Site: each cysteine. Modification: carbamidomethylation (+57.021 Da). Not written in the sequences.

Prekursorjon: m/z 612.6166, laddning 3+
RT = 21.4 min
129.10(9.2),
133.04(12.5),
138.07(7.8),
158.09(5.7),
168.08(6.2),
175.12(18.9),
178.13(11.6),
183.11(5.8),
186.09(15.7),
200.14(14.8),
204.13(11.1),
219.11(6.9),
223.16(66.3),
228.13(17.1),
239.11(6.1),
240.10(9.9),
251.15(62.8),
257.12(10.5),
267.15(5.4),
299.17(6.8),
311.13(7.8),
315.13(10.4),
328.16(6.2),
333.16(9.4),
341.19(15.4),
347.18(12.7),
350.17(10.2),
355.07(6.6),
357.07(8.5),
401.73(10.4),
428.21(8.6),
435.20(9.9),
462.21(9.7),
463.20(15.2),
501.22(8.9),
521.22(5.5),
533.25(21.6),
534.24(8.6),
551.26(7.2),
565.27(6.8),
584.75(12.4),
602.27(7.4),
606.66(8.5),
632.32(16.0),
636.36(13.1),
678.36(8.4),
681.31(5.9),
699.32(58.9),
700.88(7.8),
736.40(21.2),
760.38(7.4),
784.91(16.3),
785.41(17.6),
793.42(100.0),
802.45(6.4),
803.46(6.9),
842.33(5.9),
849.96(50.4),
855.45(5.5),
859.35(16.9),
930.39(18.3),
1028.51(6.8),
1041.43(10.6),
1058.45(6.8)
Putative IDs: {"QGFFAVQQACPTCHGK": "near certain, 99%"}
Modified residues: only the fixed ones | Formula: C79H118N24O23S2 | Calculated mass: 1834.8243 Da | Mass error: +2.0 ppm | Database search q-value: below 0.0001 | From protein: Chaperone protein DnaJ (dnaJ, B6EKA0) | Residues: 178-193 | Observed mass: 1834.828 Da | Order not fixed by the main ion series: Q1-G2, F4-A5, V6-Q7, G15-K16
Fragment matches: 129.10 = y(1)-H2O | 133.04 = immonium C(cam) | 158.09 = a(2) | 168.08 = b(2)-H2O | 186.09 = b(2) | 204.13 = y(2) | 299.17 = int. AVQ | 328.16 = int. QQA | 333.16 = b(3) | 341.19 = y(3) | 350.17 = y(6)++ | 462.21 = b(4)-H2O | 463.20 = b(4)-NH3 | 501.22 = y(4) | 521.22 = y(9)-NH3++ | 533.25 = b(5)-H2O | 534.24 = b(5)-NH3 | 551.26 = b(5) | 584.75 = y(10)-H2O++ | 602.27 = y(5) | 632.32 = b(6)-H2O | 681.31 = y(6)-H2O | 699.32 = y(6) | 760.38 = b(7)-H2O | 842.33 = y(7)-NH3 | 859.35 = y(7) | 930.39 = y(8) | 1041.43 = y(9)-NH3 | 1058.45 = y(9)

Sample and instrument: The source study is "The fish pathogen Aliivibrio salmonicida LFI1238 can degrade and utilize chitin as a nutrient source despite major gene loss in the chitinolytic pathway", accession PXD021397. The sample originates from Aliivibrio salmonicida LFI1238. Sample details: strain: LFI1238; medium: minimal medium with 1% beta-chitin as sole carbon source; time: mid-exponential phase. Digestion was done with trypsin. MS/MS on Q Exactive, fragmentation by HCD.